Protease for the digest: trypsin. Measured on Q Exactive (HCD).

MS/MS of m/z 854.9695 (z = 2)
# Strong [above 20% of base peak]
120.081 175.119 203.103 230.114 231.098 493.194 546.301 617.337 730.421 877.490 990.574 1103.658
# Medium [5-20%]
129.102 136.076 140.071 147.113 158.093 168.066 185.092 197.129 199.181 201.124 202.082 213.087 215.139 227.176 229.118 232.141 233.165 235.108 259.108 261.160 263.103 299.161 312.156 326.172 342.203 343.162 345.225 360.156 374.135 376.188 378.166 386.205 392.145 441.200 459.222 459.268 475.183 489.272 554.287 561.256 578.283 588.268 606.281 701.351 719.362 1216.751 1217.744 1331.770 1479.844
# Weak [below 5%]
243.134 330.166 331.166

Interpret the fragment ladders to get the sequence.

A precursor at m/z 854.9695 with charge 2+ means a neutral mass of 1707.924 Da.

y series, read from the C-terminus, starting from water plus a proton (19.018):
y1 175.119: +156.101 = R
y2 232.141: +57.022 = G
y3 345.225: +113.084 = L/I
y4 459.268: +114.043 = N
y5 546.301: +87.033 = S
y6 617.337: +71.036 = A
y7 730.421: +113.084 = L/I
y8 877.490: +147.069 = F
y9 990.574: +113.084 = L/I
y10 1103.658: +113.084 = L/I
y11 1216.751: +113.093 = L/I
y12 1331.770: +115.019 = D
MH+ exceeds the last y ion by 377.16, corresponding to residues left unassigned

The b ladder begins at 1.007 (a proton) and is read from the N-terminus:
b2 231.098: +230.091 = a gap that fits E + T, or M + V (order open)
b3 378.166: +147.068 = F
b4 493.194: +115.028 = D
b5 606.281: +113.087 = L/I
b6 719.362: +113.081 = L/I

Sequence with mass gaps: <gap 230.091>FDLLLFLASNLGR. Any L could be I.

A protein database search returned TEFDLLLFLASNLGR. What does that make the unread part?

230.091 = TE (calculated 230.090)
The whole peptide comes to 1707.920 Da, against 1707.924 measured.

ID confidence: secure
What each peak is: 120.081 is immonium F, 158.093 is y1-NH3, 175.119 is y1, 199.181 is int(LL-CO), 201.124 is int(DL-CO), 202.082 is int(SN), 203.103 is a2, 213.087 is b2-H2O, 227.176 is int(LL), 229.118 is int(DL), 231.098 is b2, 232.141 is y2, 233.165 is int(LF-CO), 235.108 is int(FD-CO), 261.160 is int(LF), 263.103 is int(FD), 342.203 is int(DLL), 345.225 is y3, 360.156 is b3-H2O, 374.135 is int(EFD-H2O), 376.188 is int(FDL), 378.166 is b3, 386.205 is int(LASN), 392.145 is int(EFD), 459.268 is y4, 475.183 is b4-H2O, 489.272 is int(FDLL), 493.194 is b4, 546.301 is y5, 578.283 is a5, 588.268 is b5-H2O, 606.281 is b5, 617.337 is y6, 701.351 is b6-H2O, 719.362 is b6, 730.421 is y7, 877.490 is y8, 990.574 is y9, 1103.658 is y10, 1216.751 is y11, 1331.770 is y12